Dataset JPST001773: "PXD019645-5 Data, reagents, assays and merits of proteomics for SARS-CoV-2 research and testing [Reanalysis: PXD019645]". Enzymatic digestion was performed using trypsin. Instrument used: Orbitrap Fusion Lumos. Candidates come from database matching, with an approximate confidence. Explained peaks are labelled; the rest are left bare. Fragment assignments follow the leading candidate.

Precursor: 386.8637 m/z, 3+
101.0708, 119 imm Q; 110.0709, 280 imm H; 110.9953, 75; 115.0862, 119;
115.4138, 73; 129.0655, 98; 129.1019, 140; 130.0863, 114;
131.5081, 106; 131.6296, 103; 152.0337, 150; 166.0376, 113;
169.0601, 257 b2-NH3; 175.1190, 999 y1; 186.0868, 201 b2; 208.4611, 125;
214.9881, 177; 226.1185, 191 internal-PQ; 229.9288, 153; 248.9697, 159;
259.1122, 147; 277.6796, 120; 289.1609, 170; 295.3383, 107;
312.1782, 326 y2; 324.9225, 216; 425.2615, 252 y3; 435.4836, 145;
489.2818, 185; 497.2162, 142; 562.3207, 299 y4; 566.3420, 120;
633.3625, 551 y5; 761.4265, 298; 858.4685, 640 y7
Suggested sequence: GQDPQAHIHR
Estimated confidence: 99%
Modifications: none
Monoisotopic mass: 1157.5690 Da
Precursor mass error: +0.2 ppm
Matched intensity: 55%
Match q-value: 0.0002
Observed mass: 1157.569 Da
Residues whose order the peaks leave open: G1-Q2, P4-Q5